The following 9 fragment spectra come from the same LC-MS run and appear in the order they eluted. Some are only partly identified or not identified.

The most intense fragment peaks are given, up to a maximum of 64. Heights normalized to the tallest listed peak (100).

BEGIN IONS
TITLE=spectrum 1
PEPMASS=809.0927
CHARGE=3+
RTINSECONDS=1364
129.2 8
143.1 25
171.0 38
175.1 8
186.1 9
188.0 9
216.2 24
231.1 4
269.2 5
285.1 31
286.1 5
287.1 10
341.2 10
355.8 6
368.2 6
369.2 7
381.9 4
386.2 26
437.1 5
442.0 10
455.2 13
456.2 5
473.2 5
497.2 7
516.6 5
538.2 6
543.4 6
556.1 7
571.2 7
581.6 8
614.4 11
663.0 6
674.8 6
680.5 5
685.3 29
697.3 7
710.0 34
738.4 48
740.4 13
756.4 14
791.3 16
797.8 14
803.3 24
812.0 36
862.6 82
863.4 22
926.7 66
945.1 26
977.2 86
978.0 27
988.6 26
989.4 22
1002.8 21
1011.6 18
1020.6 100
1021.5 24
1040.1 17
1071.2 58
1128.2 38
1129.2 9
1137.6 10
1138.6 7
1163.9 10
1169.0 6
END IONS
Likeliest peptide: unassigned
Neutral mass: 2424.256 Da

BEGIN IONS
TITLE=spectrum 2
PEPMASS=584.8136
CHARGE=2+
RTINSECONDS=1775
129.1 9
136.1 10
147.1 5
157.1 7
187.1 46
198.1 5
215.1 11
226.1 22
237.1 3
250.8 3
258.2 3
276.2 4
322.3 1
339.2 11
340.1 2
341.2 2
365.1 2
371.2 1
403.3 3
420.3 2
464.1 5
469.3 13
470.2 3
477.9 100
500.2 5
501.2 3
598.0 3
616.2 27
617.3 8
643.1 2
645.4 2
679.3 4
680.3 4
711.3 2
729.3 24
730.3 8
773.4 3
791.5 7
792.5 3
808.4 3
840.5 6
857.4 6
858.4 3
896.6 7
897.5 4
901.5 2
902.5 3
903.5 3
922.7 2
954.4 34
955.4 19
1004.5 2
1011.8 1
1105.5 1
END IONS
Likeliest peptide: TLPQLPNEEK
Certainty: 0.95
Molecular formula: C51H85N13O18 | Cleavages seen: 6 of 9 | Organism: Mus musculus | Neutral mass: 1167.613 Da
Explained peaks: 129.1 y1-H2O | 147.1 y1 | 187.1 a2 | 215.1 b2 | 258.2 y2-H2O | 276.2 y2 | 477.9 y8++ | 616.2 y5 | 617.3 y5 isotope | 711.3 y6-H2O | 729.3 y6 | 730.3 y6 isotope | 857.4 y7 | 858.4 y7 isotope | 954.4 y8 | 955.4 y8 isotope | 1004.5 b9-H2O

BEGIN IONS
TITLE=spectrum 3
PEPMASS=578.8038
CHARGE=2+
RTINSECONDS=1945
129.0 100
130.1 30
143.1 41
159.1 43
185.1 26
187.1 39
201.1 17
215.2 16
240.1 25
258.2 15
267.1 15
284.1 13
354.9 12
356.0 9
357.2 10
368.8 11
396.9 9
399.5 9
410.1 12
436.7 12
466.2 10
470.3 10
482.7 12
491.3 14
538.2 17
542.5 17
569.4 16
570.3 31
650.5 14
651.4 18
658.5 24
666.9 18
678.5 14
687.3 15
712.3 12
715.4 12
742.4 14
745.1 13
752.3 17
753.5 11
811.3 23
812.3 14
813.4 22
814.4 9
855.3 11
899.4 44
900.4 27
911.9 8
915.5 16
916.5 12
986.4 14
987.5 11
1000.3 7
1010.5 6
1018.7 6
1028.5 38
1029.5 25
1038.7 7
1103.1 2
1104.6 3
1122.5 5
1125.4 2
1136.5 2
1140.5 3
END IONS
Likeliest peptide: KEFTLEFSR
Certainty: 0.95
Molecular formula: C53H81N13O16 | Cleavages seen: 5 of 8 | Neutral mass: 1155.593 Da
Explained peaks: 240.1 b2-H2O | 258.2 b2 | 538.2 y4 | 651.4 y5 | 752.3 y6 | 899.4 y7 | 900.4 y7 isotope | 1010.5 y8-H2O | 1028.5 y8 | 1029.5 y8 isotope

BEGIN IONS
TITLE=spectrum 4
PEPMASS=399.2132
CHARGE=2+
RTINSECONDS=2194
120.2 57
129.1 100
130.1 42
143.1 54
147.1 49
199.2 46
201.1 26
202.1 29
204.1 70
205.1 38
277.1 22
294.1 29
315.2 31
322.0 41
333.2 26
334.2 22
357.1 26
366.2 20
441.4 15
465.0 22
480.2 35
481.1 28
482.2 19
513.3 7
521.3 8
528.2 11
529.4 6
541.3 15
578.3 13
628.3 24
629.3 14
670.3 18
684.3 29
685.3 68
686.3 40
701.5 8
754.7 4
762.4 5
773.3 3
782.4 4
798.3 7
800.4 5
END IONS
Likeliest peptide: LGFFEGK
Certainty: 0.90
Molecular formula: C39H56N8O10 | Cleavages seen: 5 of 6 | Neutral mass: 796.412 Da
Explained peaks: 120.2 Imm-F | 129.1 y1-H2O | 143.1 a2 | 147.1 y1 | 204.1 y2 | 333.2 y3 | 480.2 y4 | 684.3 y6

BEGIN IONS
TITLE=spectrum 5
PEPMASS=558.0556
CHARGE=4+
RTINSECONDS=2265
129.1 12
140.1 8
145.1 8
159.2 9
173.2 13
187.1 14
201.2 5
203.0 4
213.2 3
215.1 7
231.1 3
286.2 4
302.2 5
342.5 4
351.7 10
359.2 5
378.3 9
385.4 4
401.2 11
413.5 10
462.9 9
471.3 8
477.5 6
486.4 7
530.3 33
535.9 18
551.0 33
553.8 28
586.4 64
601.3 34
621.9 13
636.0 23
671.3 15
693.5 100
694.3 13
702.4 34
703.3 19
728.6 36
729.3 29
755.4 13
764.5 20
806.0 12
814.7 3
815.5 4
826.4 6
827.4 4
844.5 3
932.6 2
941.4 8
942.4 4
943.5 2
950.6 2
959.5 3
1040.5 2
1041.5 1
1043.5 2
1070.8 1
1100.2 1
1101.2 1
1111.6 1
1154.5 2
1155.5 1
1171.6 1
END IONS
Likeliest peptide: not identified
Neutral mass: 2228.193 Da

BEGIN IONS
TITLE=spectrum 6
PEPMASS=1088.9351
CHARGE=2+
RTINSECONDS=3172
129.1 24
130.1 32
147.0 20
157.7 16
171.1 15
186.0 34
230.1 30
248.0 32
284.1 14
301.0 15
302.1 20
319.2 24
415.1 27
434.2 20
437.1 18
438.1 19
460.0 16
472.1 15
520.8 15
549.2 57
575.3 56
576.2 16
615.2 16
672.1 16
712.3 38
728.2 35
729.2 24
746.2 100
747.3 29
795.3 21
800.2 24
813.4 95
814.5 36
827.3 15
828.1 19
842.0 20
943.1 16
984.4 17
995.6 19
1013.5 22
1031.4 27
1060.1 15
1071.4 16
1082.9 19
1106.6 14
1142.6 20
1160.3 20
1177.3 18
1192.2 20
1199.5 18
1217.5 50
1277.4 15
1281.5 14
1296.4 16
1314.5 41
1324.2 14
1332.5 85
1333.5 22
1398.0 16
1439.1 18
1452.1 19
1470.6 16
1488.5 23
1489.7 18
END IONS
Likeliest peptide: unknown
Neutral mass: 2175.856 Da

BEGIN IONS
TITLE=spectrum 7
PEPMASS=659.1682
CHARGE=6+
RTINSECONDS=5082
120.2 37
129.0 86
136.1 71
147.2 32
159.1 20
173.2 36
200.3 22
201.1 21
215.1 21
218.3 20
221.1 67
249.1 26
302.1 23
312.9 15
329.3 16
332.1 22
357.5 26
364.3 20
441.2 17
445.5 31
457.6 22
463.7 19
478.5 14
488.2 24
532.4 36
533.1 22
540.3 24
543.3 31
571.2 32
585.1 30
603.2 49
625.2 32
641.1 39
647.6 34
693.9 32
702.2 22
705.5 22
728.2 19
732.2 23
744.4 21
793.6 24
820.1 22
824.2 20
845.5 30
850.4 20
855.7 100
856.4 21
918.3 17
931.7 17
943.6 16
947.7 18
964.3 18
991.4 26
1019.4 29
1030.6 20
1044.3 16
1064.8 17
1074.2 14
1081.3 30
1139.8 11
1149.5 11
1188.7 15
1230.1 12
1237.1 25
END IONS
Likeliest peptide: not identified
Neutral mass: 3948.966 Da

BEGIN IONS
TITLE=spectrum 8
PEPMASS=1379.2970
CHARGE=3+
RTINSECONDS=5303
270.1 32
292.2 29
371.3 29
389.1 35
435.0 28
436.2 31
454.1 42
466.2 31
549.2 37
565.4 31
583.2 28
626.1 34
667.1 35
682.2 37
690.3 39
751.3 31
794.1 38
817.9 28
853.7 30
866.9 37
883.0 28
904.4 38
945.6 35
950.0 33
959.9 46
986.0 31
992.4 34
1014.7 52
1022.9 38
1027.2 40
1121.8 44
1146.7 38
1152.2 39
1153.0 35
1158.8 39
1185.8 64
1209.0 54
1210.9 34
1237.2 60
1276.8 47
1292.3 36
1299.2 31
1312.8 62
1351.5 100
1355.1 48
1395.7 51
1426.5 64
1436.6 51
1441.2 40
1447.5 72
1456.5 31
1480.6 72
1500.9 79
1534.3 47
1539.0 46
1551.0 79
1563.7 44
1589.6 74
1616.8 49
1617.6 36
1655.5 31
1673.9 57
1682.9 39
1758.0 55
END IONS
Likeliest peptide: none found
Neutral mass: 4134.869 Da

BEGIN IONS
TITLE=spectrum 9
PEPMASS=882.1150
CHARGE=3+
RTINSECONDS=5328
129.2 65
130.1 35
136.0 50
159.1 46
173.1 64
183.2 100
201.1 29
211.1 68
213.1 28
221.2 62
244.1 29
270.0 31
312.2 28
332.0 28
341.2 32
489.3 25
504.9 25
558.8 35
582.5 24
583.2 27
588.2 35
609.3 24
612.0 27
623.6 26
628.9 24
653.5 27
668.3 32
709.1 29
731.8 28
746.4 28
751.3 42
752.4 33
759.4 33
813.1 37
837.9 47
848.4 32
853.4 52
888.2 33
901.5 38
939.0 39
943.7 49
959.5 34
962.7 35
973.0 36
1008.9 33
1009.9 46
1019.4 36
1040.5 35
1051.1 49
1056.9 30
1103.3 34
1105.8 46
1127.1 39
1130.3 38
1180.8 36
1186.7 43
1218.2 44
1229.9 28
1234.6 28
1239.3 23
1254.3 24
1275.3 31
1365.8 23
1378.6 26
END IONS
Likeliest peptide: no confident match
Neutral mass: 2643.323 Da

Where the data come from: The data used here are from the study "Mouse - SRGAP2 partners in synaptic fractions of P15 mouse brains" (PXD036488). The sample analysed here came from Mus musculus. The study identifies proteins that form complexes with SRGAP2 in developing synapses. The sample: strain: Swiss; material: brain synaptic membrane fraction; time: postnatal day 15; extract: co-immunoprecipitation, on-bead tryptic digest. Protease: trypsin. Instrument: Orbitrap Fusion (fragmentation by HCD). Low-resolution MS/MS; allow 0.5 m/z on fragment masses.